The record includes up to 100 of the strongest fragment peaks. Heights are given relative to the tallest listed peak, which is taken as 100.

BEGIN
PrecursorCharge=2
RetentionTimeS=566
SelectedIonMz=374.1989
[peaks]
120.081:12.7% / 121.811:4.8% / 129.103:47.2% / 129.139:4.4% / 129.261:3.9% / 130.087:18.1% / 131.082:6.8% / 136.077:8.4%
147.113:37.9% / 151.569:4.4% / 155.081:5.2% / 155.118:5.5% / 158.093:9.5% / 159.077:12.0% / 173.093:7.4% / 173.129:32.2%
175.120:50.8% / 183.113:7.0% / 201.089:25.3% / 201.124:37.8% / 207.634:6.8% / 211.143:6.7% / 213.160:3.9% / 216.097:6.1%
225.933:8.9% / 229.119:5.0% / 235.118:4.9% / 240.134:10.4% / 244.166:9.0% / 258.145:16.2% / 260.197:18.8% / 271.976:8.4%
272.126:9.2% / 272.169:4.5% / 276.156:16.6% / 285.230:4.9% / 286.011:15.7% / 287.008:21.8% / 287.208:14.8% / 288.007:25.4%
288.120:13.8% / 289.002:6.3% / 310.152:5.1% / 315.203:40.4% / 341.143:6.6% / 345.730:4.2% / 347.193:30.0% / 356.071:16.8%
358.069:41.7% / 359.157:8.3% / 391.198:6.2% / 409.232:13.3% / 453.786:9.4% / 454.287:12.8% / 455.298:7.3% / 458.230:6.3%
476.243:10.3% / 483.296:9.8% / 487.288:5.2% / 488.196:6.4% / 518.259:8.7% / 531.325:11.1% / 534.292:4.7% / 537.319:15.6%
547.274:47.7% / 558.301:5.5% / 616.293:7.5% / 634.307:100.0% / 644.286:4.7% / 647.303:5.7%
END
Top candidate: LSAEAEK (prob. 99%)
Mods: none
Monoisotopic mass: 746.3810 Da
Matched intensity: 43%
Cleavages seen: 5 of 6
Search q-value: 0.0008
Species: Homo sapiens
Explained peaks: [(147.113, "y1 +K"), (276.156, "y2 +E"), (347.193, "y3 +A"), (547.274, "y5 +AE"), (634.307, "y6 +S"), (201.124, "b2 +LS"), (129.103, "y1-18"), (130.087, "y1-17"), (258.145, "y2-18"), (458.230, "y4-18"), (616.293, "y6-18"), (183.113, "b2-18"), (173.129, "a2"), (244.166, "a3"), (272.126, "int AEA"), (288.120, "int SAE"), (359.157, "int SAEA")]

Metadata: The sample is from Homo sapiens. Conditions of this sample: material: conditioned medium; extract: GFP-trap immunoprecipitation after DTBP cross-linking. Enzymatic digestion was performed using trypsin. Measured on Q Exactive HF (HCD).